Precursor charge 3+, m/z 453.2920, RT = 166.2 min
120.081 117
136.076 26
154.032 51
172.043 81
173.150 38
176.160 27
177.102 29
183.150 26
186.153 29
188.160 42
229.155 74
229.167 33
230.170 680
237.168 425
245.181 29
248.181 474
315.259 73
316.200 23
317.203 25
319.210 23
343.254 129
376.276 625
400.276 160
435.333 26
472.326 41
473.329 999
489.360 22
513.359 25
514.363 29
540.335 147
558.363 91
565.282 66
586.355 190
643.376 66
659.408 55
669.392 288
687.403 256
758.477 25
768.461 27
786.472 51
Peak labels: y_1 +K[+229.1629] (376.276); y_2 +P (473.329); y_2^2 (237.168); b_1 +[+229.1629]-L (343.254); b_2 +G (400.276); b_3 +W (586.355); b_4 +T (687.403); b_5 +V (786.472); b_4-H2O (669.392); b_5-H2O (768.461); a_1 (315.259); a_3 (558.363); a_4 (659.408); a_5 (758.477); whole tag (230.170)
First choice: [+229.1629]-LGWTVVPK[+229.1629] (prob. 0.99)
PTMs: a TMT 6/10/11-plex tag on the N-terminus and a TMT 6/10/11-plex tag on K8
Theoretical neutral mass: 1356.8535 Da
Precursor mass error: +0.5 ppm
Explained intensity: 72%
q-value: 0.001
Species: Emiliania huxleyi
Observed mass: 1356.854 Da

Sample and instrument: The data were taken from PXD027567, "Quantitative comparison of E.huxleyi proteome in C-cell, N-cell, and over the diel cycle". Taxon: Emiliania huxleyi. Digestion was done with trypsin. Spectra were recorded on Q Exactive HF using HCD fragmentation.